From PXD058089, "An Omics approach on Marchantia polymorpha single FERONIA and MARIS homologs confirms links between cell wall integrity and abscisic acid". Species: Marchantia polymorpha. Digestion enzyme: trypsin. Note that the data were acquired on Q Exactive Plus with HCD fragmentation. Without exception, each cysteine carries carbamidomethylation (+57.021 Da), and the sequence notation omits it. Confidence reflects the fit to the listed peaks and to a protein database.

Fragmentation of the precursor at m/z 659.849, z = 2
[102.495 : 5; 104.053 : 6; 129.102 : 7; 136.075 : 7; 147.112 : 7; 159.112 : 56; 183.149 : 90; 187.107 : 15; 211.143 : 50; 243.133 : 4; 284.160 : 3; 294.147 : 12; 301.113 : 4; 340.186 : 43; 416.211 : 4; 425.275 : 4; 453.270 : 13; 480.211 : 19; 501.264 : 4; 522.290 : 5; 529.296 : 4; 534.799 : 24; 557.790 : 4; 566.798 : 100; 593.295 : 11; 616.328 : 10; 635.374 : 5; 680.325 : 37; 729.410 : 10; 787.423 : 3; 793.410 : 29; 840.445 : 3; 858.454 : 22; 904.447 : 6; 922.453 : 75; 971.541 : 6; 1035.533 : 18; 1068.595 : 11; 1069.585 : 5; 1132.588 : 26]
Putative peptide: SVPIEISIGEM(+15.99)K (99%)
Mods: oxidation on M11
Molecular formula: C57H99N13O20S
Calculated monoisotopic mass: 1317.6850 Da
Matched intensity: 94%
Cleavages seen: 10 of 11
From protein: NADP-dependent oxidoreductase domain-containing protein (AXG93_4905s1160, A0A176VKX2)
Location: 137-148
Order not shown by the fragments: G9-E10
Peak identities: 566.798 [y10^2+], 183.149 [int. PI-28], 922.453 [y8], 159.112 [a2], 211.143 [int. PI], 340.186 [int. PIE], 680.325 [y6], 793.410 [y7], 1132.588 [y10], 534.799 [y10-64^2+], 858.454 [y8-64], 480.211 [y4], 1035.533 [y9], 187.107 [b2], 453.270 [int. PIEI], 294.147 [y2], 1068.595 [y10-64], 593.295 [y5], 616.328 [y11^2+], 729.410 [y7-64], 129.102 [y1-18], 147.112 [y1], 904.447 [y8-18], 104.053 [imm. M], 971.541 [y9-64], 557.790 [y10-18^2+], 243.133 [int. IE], 529.296 [y5-64], 416.211 [y4-64], 284.160 [b3]